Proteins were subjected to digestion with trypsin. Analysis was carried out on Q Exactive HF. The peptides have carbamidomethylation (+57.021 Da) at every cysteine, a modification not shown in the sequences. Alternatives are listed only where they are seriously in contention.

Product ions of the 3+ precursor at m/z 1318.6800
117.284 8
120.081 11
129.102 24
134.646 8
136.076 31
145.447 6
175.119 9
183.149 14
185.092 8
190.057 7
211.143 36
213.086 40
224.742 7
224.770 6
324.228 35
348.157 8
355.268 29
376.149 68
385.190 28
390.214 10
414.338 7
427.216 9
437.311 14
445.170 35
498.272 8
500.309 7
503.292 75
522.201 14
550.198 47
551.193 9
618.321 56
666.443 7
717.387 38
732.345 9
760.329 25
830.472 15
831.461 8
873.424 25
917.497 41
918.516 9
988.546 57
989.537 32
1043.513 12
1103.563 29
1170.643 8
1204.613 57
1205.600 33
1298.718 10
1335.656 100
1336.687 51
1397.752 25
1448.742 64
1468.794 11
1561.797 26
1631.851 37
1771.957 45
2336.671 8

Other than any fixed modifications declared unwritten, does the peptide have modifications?
Yes. The peptide carries the following: oxidation on P15.

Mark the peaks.
y1 +R 175.119; y3 +NT 390.214; y4 +L 503.292; y5 +D 618.321; y6 +V 717.387; y7 +L 830.472; y8 +S 917.497; y9 +A 988.546; y10 +D 1103.563; y11 +T 1204.613; y12 +M 1335.656; y13 +I 1448.742; y14 +L 1561.797; y16 +PL 1771.957; b3 +KLL 355.268; b6 +PTL 666.443; b10 1170.643; b11 +Q 1298.718; b12 +V 1397.752; b13 +A 1468.794; b14 +Y 1631.851; internal LP-CO 183.149; internal LP 211.143; internal LLP 324.228; internal AYP[Oxidation] 348.157; internal PTLD 427.216; internal PLLI 437.311; immonium F 120.081; immonium Y 136.076

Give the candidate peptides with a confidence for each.
KLLPTLDQNFQVAYP[Oxidation]DYCPLLIMTDASLVDLNTR, 0.85

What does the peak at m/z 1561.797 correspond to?
The ion y14 accounts for m/z 1561.797: the last 14 residues (LIMTDASLVDLNTR), charge 1+.